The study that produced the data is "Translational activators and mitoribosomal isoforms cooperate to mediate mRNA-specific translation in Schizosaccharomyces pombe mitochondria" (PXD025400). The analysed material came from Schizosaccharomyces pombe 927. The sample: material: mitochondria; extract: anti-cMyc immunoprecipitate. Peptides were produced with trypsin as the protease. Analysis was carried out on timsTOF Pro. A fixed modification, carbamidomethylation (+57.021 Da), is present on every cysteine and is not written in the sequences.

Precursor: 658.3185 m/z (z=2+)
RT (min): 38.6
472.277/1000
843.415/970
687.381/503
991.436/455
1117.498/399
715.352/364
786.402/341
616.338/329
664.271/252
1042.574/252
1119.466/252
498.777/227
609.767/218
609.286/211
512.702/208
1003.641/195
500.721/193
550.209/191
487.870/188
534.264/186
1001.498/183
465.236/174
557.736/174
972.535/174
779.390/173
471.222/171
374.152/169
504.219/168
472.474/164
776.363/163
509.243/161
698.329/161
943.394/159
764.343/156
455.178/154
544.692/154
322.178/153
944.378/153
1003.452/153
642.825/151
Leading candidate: VVNCGANEPDLK, probability 0.99
Calculated monoisotopic mass: 1314.6238 Da | Share of listed intensity explained: 35% | Backbone bonds with an ion: 6 of 11 | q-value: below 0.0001 | Protein's organism: Schizosaccharomyces pombe | Precursor neutral mass: 1314.622 Da
Annotation: int VNC at 374.152, y4 at 472.277, y6-NH3 at 698.329, y6 at 715.352, y7 at 786.402, y8 at 843.415, y9 at 1003.452, y10 at 1117.498